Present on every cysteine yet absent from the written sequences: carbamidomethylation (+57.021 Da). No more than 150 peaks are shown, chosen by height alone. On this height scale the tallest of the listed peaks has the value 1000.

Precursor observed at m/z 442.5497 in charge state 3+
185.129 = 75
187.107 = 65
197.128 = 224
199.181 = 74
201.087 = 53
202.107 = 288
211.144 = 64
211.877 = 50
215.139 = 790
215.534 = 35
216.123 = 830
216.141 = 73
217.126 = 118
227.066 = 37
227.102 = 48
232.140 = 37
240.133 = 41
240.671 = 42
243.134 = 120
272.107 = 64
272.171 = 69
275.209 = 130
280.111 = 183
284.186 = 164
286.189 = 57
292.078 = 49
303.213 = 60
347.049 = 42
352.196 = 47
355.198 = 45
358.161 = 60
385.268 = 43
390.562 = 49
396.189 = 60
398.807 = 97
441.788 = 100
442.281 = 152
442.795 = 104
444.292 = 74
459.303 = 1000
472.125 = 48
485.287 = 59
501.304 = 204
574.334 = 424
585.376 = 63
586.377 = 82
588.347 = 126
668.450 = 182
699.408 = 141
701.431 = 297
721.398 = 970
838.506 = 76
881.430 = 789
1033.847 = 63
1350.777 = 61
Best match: LEAMCFDGVKR
Match confidence: 99%
Calculated mass: 1324.6268 Da
Mass error: +0.4 ppm
Share of listed intensity explained: 48%
Backbone bonds with an ion: 6 of 10
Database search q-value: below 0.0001
From protein: Eukaryotic translation initiation factor 1A, X-chromosomal (EIF1AX, P47813)
Order taken from the database: L1-E2, A3-M4, G8-V9, K10-R11
What each peak is: 201.087 [int(EA)]; 215.139 [a2]; 216.141 [a2 13C]; 243.134 [b2]; 286.189 [y2-NH3]; 292.078 [int(MC)]; 303.213 [y2]; 352.196 [y6-H2O^2+]; 459.303 [y4]; 574.334 [y5]; 721.398 [y6]; 881.430 [y7]

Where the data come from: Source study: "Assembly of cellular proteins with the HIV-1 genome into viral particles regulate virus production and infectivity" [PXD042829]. The sample material stems from Homo sapiens. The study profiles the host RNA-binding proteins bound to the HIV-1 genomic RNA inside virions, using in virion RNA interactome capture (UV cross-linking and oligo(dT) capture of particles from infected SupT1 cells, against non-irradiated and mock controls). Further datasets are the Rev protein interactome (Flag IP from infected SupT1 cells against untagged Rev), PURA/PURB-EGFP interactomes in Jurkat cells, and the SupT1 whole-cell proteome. The sample: strain: SupT1; material: Flag immunoprecipitate from cell lysate. Digestion was done with trypsin. Spectra were acquired on Q Exactive. Peaks come from MaxQuant's processed lists, in which most multiply charged fragments are given as 1+.